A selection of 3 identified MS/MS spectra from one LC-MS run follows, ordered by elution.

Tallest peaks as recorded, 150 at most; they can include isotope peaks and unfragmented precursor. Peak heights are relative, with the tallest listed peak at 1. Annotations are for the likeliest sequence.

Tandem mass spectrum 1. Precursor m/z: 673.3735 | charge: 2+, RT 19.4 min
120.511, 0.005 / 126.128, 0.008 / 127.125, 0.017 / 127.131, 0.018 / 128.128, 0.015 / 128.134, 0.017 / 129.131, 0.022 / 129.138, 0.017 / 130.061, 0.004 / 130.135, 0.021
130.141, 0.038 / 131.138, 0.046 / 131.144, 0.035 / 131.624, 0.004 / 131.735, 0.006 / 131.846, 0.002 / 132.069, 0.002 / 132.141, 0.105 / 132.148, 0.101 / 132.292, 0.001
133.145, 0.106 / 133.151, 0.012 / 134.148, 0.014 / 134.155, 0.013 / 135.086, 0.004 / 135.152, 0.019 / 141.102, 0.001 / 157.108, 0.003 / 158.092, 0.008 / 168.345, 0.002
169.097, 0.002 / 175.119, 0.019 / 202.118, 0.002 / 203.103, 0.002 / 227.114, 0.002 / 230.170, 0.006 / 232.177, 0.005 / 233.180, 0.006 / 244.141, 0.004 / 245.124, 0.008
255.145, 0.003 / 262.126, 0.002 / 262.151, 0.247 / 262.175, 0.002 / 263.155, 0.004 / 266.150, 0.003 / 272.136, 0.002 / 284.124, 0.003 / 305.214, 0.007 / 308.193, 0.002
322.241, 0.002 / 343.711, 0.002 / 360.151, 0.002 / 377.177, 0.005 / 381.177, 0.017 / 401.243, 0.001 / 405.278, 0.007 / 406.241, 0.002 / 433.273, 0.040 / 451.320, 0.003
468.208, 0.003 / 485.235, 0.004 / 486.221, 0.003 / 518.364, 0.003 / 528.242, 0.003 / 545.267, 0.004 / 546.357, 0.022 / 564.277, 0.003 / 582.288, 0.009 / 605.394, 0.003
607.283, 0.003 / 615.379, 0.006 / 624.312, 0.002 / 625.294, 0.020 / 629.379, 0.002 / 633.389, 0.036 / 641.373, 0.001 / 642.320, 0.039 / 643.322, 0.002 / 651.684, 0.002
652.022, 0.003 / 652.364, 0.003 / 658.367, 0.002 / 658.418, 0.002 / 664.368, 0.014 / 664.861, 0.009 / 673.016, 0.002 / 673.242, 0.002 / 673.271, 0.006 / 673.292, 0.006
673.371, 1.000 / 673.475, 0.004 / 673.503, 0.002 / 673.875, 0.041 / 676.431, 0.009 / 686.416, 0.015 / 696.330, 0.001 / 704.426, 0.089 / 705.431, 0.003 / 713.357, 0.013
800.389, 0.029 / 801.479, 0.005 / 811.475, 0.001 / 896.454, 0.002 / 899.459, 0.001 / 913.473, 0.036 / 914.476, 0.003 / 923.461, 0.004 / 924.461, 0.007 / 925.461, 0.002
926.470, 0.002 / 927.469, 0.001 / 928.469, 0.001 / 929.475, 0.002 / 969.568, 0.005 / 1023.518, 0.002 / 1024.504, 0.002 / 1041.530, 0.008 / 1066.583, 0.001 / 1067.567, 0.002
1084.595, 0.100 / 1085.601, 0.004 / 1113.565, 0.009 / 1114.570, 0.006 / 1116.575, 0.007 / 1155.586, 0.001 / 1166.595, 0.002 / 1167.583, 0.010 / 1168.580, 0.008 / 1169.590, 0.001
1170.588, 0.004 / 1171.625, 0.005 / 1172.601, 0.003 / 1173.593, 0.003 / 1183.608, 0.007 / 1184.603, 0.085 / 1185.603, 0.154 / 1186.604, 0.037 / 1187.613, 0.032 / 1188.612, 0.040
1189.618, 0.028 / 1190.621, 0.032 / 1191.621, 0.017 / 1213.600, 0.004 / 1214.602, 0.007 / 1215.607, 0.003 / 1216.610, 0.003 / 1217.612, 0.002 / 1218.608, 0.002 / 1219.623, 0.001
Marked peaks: 126.128 -> reporter ion | 127.125 -> reporter ion | 127.131 -> reporter ion | 128.128 -> reporter ion | 128.134 -> reporter ion | 129.131 -> reporter ion | 129.138 -> reporter ion | 130.135 -> reporter ion | 130.141 -> reporter ion | 131.138 -> reporter ion | 131.144 -> reporter ion | 132.141 -> reporter ion | 132.148 -> reporter ion | 133.145 -> reporter ion | 133.151 -> reporter ion | 134.148 -> reporter ion | 134.155 -> reporter ion | 135.152 -> reporter ion | 141.102 -> internal AP-28 | 157.108 -> y1-18 | 158.092 -> y1-17 | 169.097 -> internal AP | 175.119 -> y1 | 244.141 -> y2-18 | 245.124 -> y2-17 | 262.151 -> y2 | 263.155 -> y2 isotope | 266.150 -> internal APP | 284.124 -> internal PAD | 305.214 -> tag ion | 360.151 -> y3-17 | 377.177 -> y3 | 381.177 -> internal PPAD | 405.278 -> a1 | 433.273 -> b1 | 468.208 -> internal PPADS | 518.364 -> a2 | 528.242 -> y5-17 | 545.267 -> y5 | 546.357 -> b2 | 605.394 -> a3 | 615.379 -> b3-18 | 624.312 -> y6-18 | 625.294 -> y6-17 | 633.389 -> b3 | 642.320 -> y6 | 643.322 -> y6 isotope | 664.368 -> precursor-18^2 | 664.861 -> precursor-17^2 | 673.371 -> precursor^2 | 673.875 -> precursor^2 isotope | 676.431 -> a4 | 686.416 -> b4-18 | 696.330 -> y7-17 | 704.426 -> b4 | 705.431 -> b4 isotope | 713.357 -> y7 | 800.389 -> y8 | 801.479 -> b5 | 896.454 -> y9-17 | 913.473 -> y9 | 914.476 -> y9 isotope | 969.568 -> b7 | 1066.583 -> b8-18 | 1067.567 -> b8-17 | 1084.595 -> b8 | 1085.601 -> b8 isotope | 1171.625 -> b9
Best match: [TMTpro]-QLSAPPADSR (0.99)

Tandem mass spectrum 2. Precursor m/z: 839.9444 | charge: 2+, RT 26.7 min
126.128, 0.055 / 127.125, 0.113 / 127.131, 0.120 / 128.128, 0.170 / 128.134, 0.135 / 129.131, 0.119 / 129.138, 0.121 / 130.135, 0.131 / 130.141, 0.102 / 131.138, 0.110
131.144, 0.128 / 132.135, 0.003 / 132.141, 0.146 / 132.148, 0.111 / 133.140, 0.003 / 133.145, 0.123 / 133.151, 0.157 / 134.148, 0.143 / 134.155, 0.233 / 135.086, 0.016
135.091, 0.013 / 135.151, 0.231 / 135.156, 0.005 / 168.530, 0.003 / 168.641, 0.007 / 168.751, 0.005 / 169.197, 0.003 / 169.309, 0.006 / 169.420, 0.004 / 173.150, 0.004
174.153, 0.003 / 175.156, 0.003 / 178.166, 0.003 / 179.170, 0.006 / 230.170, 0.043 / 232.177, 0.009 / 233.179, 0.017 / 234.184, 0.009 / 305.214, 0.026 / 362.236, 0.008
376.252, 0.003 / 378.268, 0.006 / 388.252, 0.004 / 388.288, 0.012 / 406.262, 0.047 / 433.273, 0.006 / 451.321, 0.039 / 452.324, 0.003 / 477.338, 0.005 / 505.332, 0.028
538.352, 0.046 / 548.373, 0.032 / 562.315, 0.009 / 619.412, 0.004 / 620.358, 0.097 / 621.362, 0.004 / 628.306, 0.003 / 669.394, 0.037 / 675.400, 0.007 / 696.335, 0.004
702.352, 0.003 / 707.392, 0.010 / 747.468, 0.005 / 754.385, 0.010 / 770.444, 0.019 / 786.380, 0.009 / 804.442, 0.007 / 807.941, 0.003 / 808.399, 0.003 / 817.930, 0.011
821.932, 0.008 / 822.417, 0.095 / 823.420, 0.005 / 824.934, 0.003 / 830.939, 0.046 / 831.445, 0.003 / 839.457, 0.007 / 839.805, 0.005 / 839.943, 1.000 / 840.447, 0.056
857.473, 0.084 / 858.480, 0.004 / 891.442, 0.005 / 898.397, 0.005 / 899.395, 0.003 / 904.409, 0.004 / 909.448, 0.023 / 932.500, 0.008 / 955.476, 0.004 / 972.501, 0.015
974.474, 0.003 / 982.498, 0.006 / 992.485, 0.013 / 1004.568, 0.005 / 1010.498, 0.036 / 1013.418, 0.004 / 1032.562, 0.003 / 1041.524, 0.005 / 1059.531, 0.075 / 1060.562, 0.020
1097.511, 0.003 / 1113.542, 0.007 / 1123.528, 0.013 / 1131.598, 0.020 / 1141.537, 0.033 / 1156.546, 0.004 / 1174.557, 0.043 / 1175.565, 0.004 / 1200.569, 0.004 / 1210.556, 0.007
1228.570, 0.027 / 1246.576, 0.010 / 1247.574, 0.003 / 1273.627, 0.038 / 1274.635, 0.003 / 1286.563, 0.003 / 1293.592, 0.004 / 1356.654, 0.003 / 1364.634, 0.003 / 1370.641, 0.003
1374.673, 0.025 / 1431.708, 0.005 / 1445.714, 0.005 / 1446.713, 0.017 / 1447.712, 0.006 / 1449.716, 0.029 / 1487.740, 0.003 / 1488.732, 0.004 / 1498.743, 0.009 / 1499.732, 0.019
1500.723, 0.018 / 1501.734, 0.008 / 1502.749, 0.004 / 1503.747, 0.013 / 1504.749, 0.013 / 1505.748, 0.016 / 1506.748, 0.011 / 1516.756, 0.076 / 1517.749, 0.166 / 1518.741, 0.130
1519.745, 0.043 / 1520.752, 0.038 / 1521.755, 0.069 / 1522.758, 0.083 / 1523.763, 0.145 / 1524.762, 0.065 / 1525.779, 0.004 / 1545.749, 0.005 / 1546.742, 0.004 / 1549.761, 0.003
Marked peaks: 126.128 -> reporter ion | 127.125 -> reporter ion | 127.131 -> reporter ion | 128.128 -> reporter ion | 128.134 -> reporter ion | 129.131 -> reporter ion | 129.138 -> reporter ion | 130.135 -> reporter ion | 130.141 -> reporter ion | 131.138 -> reporter ion | 131.144 -> reporter ion | 132.135 -> reporter ion | 132.141 -> reporter ion | 132.148 -> reporter ion | 133.140 -> reporter ion | 133.145 -> reporter ion | 133.151 -> reporter ion | 134.148 -> reporter ion | 134.155 -> reporter ion | 135.151 -> reporter ion | 135.156 -> reporter ion | 305.214 -> tag ion | 378.268 -> a1 | 406.262 -> b1 | 451.321 -> y1 | 452.324 -> y1 isotope | 477.338 -> a2 | 505.332 -> b2 | 538.352 -> y2 | 620.358 -> b3 | 621.362 -> b3 isotope | 628.306 -> y9-18^2 | 669.394 -> y3 | 707.392 -> b4 | 770.444 -> y4 | 822.417 -> b5 | 823.420 -> b5 isotope | 830.939 -> precursor-18^2 | 831.445 -> precursor-18^2 isotope | 839.943 -> precursor^2 | 840.447 -> precursor^2 isotope | 857.473 -> y5 | 858.480 -> y5 isotope | 891.442 -> b6-18 | 909.448 -> b6 | 955.476 -> y6-17 | 972.501 -> y6 | 982.498 -> a7 | 992.485 -> b7-18 | 1010.498 -> b7 | 1041.524 -> y7-18 | 1059.531 -> y7 | 1113.542 -> a8 | 1123.528 -> b8-18 | 1141.537 -> b8 | 1156.546 -> y8-18 | 1174.557 -> y8 | 1175.565 -> y8 isotope | 1200.569 -> a9 | 1210.556 -> b9-18 | 1228.570 -> b9 | 1273.627 -> y9 | 1274.635 -> y9 isotope
Best match: [TMTpro]-TVDSDSTMSK[TMTpro] (0.99)

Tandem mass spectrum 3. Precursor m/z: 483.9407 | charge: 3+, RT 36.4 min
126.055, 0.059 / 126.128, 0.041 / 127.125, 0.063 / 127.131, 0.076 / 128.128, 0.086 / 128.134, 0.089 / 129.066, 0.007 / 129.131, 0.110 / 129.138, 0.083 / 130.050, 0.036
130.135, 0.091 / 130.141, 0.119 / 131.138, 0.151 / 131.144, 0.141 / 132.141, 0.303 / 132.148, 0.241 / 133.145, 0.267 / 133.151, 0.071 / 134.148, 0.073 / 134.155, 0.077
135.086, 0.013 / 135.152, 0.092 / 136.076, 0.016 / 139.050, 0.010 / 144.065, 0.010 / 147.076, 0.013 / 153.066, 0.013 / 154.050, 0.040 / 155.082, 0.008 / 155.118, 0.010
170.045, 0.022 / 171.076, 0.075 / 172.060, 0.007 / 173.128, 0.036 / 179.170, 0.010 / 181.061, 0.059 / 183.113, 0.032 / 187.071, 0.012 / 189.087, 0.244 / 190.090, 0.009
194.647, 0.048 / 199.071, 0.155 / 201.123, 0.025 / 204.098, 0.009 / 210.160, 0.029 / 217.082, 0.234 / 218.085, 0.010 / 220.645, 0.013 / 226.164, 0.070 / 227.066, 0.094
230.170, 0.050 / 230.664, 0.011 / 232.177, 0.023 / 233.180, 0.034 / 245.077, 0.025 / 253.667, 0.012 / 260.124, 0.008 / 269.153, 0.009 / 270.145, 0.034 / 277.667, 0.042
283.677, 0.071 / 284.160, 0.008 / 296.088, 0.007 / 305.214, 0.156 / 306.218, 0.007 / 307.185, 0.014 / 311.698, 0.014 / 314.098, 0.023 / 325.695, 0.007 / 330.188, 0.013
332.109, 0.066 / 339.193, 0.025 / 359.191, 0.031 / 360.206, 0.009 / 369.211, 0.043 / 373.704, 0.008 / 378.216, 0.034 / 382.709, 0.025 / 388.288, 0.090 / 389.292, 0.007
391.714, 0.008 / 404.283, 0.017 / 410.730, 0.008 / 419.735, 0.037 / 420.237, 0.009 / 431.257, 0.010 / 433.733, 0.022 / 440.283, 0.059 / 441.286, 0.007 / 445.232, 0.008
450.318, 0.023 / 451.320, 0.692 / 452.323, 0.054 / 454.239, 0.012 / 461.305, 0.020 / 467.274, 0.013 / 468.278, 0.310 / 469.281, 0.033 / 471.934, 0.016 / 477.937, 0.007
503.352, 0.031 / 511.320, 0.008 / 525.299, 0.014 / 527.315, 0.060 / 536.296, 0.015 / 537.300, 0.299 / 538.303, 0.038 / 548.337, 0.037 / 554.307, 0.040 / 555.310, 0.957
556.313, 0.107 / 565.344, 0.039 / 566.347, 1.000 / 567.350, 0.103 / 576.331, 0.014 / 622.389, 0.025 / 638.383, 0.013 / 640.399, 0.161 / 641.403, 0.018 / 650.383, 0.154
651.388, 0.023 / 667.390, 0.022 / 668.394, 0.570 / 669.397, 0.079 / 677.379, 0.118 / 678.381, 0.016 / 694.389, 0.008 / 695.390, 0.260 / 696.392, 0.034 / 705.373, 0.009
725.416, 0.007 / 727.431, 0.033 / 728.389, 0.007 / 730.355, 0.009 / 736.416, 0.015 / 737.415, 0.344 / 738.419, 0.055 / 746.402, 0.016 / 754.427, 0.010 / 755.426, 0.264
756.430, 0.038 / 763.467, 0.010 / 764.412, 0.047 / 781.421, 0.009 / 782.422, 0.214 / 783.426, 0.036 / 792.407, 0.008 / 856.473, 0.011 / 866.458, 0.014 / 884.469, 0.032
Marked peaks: 126.128 -> reporter ion | 127.125 -> reporter ion | 127.131 -> reporter ion | 128.128 -> reporter ion | 128.134 -> reporter ion | 129.131 -> reporter ion | 129.138 -> reporter ion | 130.135 -> reporter ion | 130.141 -> reporter ion | 131.138 -> reporter ion | 131.144 -> reporter ion | 132.141 -> reporter ion | 132.148 -> reporter ion | 133.145 -> reporter ion | 133.151 -> reporter ion | 134.148 -> reporter ion | 134.155 -> reporter ion | 135.152 -> reporter ion | 136.076 -> Y immonium | 173.128 -> internal SL-28 | 183.113 -> internal SL-18 | 189.087 -> internal SE-28 | 190.090 -> internal SE-28 isotope | 199.071 -> internal SE-18 | 201.123 -> internal SL | 217.082 -> internal SE | 218.085 -> internal SE isotope | 226.164 -> y1^2 | 227.066 -> internal ED-18 | 245.077 -> internal ED | 283.677 -> y2^2 | 305.214 -> tag ion | 306.218 -> tag ion isotope | 314.098 -> internal SED-18 | 332.109 -> internal SED | 339.193 -> y3-18^2 | 382.709 -> y4-18^2 | 391.714 -> y4^2 | 440.283 -> a1 | 441.286 -> a1 isotope | 451.320 -> y1 | 452.323 -> y1 isotope | 468.278 -> b1 | 469.281 -> b1 isotope | 477.937 -> precursor-18^3 | 527.315 -> a2 | 537.300 -> b2-18 | 538.303 -> b2-18 isotope | 548.337 -> y2-18 | 555.310 -> b2 | 556.313 -> b2 isotope | 566.347 -> y2 | 567.350 -> y2 isotope | 640.399 -> a3 | 641.403 -> a3 isotope | 650.383 -> b3-18 | 651.388 -> b3-18 isotope | 668.394 -> b3 | 669.397 -> b3 isotope | 677.379 -> y3-18 | 678.381 -> y3-18 isotope | 695.390 -> y3 | 696.392 -> y3 isotope | 727.431 -> a4 | 737.415 -> b4-18 | 738.419 -> b4-18 isotope | 755.426 -> b4 | 756.430 -> b4 isotope | 764.412 -> y4-18 | 782.422 -> y4 | 783.426 -> y4 isotope | 856.473 -> a5 | 866.458 -> b5-18 | 884.469 -> b5
Best match: [TMTpro]-YSLSEDK[TMTpro] (0.99)

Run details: The specimen is from Mus musculus. enzyme=trypsin. Precursor fragmentation: HCD.